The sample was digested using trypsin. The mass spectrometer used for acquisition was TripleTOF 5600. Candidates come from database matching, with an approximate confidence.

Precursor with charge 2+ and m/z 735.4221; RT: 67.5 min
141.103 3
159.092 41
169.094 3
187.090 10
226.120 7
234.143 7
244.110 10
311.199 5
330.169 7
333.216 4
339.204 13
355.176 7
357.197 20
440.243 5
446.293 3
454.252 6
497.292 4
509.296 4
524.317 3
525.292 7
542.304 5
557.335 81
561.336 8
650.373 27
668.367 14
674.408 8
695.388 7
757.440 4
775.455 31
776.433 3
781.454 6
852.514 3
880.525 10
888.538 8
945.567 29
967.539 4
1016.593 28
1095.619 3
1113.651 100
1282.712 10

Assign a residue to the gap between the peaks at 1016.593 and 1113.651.
The peaks are 97.058 apart, matching proline (P) with residue mass 97.053.

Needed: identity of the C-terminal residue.
Lysine, K.

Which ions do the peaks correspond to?
159.092 (imm(W)), 226.120 (internal PAG), 234.143 (y2), 244.110 (internal GW), 333.216 (y3), 339.204 (internal PAGI), 355.176 (internal WPA), 357.197 (b3), 446.293 (y4), 454.252 (b4), 525.292 (b5), 557.335 (y11 2+), 650.373 (y12 2+), 674.408 (y6), 695.388 (b7), 757.440 (y7-H2O), 775.455 (y7), 888.538 (y8), 945.567 (y9), 1016.593 (y10), 1095.619 (y11-H2O), 1113.651 (y11), 1282.712 (y12-NH3)

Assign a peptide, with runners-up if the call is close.
LGWPAGITLDLVSK (very strong)